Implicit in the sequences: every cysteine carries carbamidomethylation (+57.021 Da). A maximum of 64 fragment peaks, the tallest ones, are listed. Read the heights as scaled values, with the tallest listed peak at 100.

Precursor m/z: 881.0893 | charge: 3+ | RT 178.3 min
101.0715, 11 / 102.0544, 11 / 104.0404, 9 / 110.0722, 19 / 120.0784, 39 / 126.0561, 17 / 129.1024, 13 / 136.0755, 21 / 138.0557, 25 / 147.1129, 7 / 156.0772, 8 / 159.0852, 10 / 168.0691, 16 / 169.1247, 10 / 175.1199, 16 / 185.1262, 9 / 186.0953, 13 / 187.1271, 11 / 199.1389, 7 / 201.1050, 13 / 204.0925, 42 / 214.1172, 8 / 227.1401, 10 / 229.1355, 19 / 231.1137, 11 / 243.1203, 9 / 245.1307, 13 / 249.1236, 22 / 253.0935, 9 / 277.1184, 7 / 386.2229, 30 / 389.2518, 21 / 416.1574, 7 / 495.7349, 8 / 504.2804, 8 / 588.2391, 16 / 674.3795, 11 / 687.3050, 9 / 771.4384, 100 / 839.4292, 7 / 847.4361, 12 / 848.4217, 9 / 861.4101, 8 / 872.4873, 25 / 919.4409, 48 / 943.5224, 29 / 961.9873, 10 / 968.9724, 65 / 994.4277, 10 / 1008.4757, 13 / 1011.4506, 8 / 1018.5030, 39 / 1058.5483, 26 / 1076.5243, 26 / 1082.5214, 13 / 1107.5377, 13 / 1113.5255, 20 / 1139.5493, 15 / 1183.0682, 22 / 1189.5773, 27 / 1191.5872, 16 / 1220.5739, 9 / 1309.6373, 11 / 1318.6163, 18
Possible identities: unassigned
Observed mass: 2640.246 Da

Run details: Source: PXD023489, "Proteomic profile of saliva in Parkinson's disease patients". Biological source: Homo sapiens. Recorded for this sample: material: saliva. The protein sample was treated with trypsin for digestion. Run on Q Exactive.